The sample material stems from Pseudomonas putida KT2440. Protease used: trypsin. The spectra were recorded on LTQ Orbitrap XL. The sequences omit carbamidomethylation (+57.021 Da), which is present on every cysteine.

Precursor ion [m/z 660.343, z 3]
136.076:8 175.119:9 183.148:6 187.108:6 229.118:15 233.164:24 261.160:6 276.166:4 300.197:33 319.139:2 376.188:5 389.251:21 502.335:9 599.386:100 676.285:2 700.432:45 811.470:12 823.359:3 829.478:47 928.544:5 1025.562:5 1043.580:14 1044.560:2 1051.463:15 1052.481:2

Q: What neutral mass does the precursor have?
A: The expression (m/z − 1.00728) × 3 evaluates to 1978.007 Da.

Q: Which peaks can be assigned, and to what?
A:
m/z 175.119: y1
m/z 229.118: int(LD)
m/z 233.164: a2
m/z 261.160: b2
m/z 276.166: y2
m/z 300.197: y5^2+
m/z 319.139: int(NGF)
m/z 376.188: b3
m/z 389.251: y3
m/z 502.335: y4
m/z 599.386: y5
m/z 676.285: b6
m/z 700.432: y6
m/z 811.470: y7-18
m/z 823.359: b7
m/z 829.478: y7
m/z 928.544: y8
m/z 1025.562: y9-18
m/z 1043.580: y9
m/z 1051.463: b9

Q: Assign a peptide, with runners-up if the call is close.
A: FLDENGFLDVETPILTR
Estimated probability: 0.99
Other contenders: none

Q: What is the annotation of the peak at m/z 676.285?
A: The peak at m/z 676.285 is the ion b6, which here means the first 6 residues (FLDENG), charge 1+.

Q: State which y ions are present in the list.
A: y1, y2, y3, y4, y5, y6, y7, y8 and y9.

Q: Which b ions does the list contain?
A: b2, b3, b6, b7 and b9.

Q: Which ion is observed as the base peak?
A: m/z: 599.386 | Ion: y5 | Description: the last 5 residues (PILTR), charge 1+